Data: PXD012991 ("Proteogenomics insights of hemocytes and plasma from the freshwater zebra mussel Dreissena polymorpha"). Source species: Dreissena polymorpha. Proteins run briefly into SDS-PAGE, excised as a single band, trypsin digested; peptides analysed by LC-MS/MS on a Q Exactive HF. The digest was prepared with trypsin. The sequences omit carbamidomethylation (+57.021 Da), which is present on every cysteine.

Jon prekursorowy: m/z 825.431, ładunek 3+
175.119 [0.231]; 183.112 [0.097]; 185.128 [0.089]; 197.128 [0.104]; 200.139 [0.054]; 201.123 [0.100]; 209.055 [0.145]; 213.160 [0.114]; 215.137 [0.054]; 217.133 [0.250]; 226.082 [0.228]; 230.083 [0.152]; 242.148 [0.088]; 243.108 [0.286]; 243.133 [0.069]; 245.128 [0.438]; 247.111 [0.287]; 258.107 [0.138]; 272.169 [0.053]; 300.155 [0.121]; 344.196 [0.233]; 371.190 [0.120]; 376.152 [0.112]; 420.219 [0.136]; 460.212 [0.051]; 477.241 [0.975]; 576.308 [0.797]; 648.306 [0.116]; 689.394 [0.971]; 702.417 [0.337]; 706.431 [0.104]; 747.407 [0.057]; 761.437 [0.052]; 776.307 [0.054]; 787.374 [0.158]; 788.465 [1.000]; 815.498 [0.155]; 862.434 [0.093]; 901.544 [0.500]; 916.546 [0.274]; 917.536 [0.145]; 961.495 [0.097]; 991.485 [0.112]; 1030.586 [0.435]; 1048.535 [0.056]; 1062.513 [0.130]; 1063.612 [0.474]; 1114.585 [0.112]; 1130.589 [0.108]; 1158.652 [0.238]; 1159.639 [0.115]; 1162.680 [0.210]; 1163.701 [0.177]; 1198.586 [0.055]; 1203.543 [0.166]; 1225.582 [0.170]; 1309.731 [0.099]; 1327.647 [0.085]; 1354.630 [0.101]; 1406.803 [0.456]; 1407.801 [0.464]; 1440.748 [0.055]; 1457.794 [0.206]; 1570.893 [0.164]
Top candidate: VM[Oxidation]EDGDLKIGEIQEIVLVGGSTR
Chance of being right: 99%
Formula: C105H180N28O38S | Calculated mass: 2473.2734 Da | Share of listed intensity explained: 53% | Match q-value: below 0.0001 | From protein: Uncharacterized protein (DPMN_156142, A0A9D4FP92) | Position in protein: 405-427 | Order taken from the database: V1-M2, D4-L7, G10-E11, G20-T22
Fragment ions: 175.119 (y1+); 183.112 (b2-CH4SO+); 213.160 (int IV); 215.137 (int EI-CO); 242.148 (int IQ); 243.133 (int EI); 247.111 (b2+); 258.107 (int QE); 300.155 (int IGE); 371.190 (int EIQ); 376.152 (b3+); 420.219 (y4+); 460.212 (y5-NH3+); 477.241 (y5+); 576.308 (y6+); 689.394 (y7+); 776.307 (b7+); 787.374 (b14++); 788.465 (y8+); 901.544 (y9+); 1030.586 (y10+); 1114.585 (y21++); 1158.652 (y11+); 1203.543 (b11+); 1457.794 (y14+); 1570.893 (y15+)